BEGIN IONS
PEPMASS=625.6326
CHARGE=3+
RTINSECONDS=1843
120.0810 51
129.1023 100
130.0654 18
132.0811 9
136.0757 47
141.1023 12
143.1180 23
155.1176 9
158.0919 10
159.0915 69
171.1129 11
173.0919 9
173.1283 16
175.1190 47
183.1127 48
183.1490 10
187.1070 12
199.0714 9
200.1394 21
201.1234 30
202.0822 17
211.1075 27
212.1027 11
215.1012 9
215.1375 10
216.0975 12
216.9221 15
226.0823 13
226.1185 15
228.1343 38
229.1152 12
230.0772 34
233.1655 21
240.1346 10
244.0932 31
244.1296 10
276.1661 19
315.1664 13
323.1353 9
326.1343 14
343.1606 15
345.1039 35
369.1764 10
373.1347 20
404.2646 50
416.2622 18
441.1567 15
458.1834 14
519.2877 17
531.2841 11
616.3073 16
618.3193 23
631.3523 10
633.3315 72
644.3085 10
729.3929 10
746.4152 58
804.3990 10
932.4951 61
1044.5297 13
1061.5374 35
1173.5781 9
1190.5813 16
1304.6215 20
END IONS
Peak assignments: 633.3315 y5; 159.0915 imm W; 932.4951 y7; 746.4152 y6; 404.2646 y3; 175.1190 y1; 228.1343 b2; 1061.5374 y8; 345.1039 internal NDD; 230.0772 internal ND; 244.0932 internal NE; 211.1075 b2-NH3; 200.1394 a2; 1304.6215 y10; 373.1347 internal NEE; 276.1661 y2; 519.2877 y4; 202.0822 internal ND-CO; 616.3073 y5-NH3; 1190.5813 y9; 343.1606 b3; 441.1567 b4-NH3; 326.1343 b3-NH3; 458.1834 b4; 226.0823 internal NE-H2O; 315.1664 a3; 216.0975 internal NE-CO; 244.1296 internal DK; 158.0919 y1-NH3; 729.3929 y6-NH3
Candidates, best first:
1. LNDDINEEWINDKTR, probability 99%
Chemical formula: C79H123N23O30; Theoretical neutral mass: 1873.8806 Da; Error: -2.5 ppm; Share of listed intensity explained: 57%; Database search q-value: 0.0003; Neutral mass: 1873.876 Da

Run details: The study profiles surface-exposed and secreted proteins of allergenic fungal conidia by trypsin shaving, comparing the Aspergillus fumigatus surface proteome across growth temperatures and germination stages, and extends the comparison to Alternaria alternata, Penicillium rubens and Cladosporium herbarum. Digested with trypsin. Spectra were acquired on Q Exactive.